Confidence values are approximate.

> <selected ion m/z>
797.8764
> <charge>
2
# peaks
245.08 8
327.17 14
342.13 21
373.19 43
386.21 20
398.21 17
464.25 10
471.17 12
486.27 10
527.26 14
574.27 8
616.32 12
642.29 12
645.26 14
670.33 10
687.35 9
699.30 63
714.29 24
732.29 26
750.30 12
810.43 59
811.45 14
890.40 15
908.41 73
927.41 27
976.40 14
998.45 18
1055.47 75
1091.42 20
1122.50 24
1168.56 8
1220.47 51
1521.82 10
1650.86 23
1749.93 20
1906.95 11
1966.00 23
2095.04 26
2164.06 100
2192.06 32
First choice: NSPFQIPPPS[+79.9663]PDSK[+4.0251], tentative or NSPFQIPPPSPDS[+79.9663]K[+4.0251], speculative
Neutral mass: 1593.738 Da
What each peak is (top candidate): 908.41: y(8), 810.43: y(8)-H3PO4, 890.40: y(8)-H2O, 616.32: y(6)-H3PO4, 670.33: b(6)-NH3, 687.35: b(6), 574.27: b(5)

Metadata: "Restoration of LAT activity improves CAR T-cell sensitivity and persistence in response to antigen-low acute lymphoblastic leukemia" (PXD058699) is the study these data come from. Organism: Homo sapiens. The digesting enzyme was trypsin. Mass spectrometer used: Q Exactive HF-X. The software merged each recognised isotope cluster into one peak at charge 1.